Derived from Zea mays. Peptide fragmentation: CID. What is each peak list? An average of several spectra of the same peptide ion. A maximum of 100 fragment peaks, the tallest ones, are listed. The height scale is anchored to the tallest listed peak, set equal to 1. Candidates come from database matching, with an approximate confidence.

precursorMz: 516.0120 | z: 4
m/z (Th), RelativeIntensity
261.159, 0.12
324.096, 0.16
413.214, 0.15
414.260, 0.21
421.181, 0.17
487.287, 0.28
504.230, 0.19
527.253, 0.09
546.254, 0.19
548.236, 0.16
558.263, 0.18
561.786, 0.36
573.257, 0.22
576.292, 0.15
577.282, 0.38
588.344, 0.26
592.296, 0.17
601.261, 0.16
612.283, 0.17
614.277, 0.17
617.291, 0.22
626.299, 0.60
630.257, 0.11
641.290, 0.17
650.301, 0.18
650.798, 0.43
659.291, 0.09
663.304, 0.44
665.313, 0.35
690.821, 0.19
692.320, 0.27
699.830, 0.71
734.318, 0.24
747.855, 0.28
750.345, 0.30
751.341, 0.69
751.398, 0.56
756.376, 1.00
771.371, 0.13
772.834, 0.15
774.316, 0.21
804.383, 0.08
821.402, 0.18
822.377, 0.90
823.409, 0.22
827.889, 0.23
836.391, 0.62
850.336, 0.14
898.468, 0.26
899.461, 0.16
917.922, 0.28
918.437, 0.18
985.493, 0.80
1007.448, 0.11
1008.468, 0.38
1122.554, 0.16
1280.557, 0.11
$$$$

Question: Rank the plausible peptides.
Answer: IIYC[Carbamidomethyl]LFEHSFYTRPSK (confidence 0.99)

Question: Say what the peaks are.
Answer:
  261.159 internal LF
  324.096 internal YC[Carbamidomethyl]
  421.181 internal C[Carbamidomethyl]LF
  487.287 y4
  527.253 internal LFEH
  561.786 y9^2+
  588.344 y5
  612.283 y14^3+
  617.291 y10-18^2+
  626.299 y10^2+
  690.821 y11-18^2+
  699.830 y11^2+
  747.855 y12-17^2+
  751.398 y6
  756.376 y12^2+
  836.391 y13^2+
  898.468 y7
  899.461 y7 isotope
  917.922 y14^2+
  918.437 y14^2+ isotope
  985.493 y8
  1122.554 y9

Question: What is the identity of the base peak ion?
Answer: The annotation at m/z 756.376 is y12^2+, which stands for the last 12 residues (LFEHSFYTRPSK), charge 2+.